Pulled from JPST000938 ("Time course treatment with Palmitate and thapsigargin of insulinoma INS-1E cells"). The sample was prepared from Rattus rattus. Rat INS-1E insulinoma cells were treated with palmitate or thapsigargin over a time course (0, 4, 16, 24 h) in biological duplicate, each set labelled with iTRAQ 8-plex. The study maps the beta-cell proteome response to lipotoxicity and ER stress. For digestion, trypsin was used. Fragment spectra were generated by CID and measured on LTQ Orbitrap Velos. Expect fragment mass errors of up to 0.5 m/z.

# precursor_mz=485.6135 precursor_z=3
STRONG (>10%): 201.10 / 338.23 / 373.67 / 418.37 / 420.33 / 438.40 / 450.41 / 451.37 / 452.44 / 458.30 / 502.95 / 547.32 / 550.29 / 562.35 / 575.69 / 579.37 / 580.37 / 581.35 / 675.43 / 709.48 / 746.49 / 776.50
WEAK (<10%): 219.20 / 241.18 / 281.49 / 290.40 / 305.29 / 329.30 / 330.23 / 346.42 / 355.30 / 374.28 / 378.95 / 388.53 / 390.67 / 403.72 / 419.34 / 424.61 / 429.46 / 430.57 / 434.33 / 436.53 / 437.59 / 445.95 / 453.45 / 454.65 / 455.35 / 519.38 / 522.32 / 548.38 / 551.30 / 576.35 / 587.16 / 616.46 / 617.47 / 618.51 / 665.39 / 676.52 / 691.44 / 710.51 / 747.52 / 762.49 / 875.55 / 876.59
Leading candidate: (itraq8)-LEQAEEK(itraq8) (99%)
Formula: C49[13C]14H107N15[15N]2O21; Explained intensity: 63%; Bond coverage: 6 of 6; Precursor neutral mass: 1453.819 Da; Order taken from the database: none
Ion assignments:
* 355.30 = y3(2+)
* 373.67 = b4(2+)
* 418.37 = b1
* 419.34 = b1 isotope
* 434.33 = y1-NH3
* 438.40 = b5(2+)
* 451.37 = y1
* 452.44 = y1 isotope
* 454.65 = y5(2+)
* 502.95 = b6(2+)
* 547.32 = b2
* 548.38 = b2 isotope
* 562.35 = y2-H2O
* 580.37 = y2
* 581.35 = y2 isotope
* 675.43 = b3
* 676.52 = b3 isotope
* 691.44 = y3-H2O
* 709.48 = y3
* 710.51 = y3 isotope
* 746.49 = b4
* 747.52 = b4 isotope
* 762.49 = y4-H2O
* 875.55 = b5
* 876.59 = b5 isotope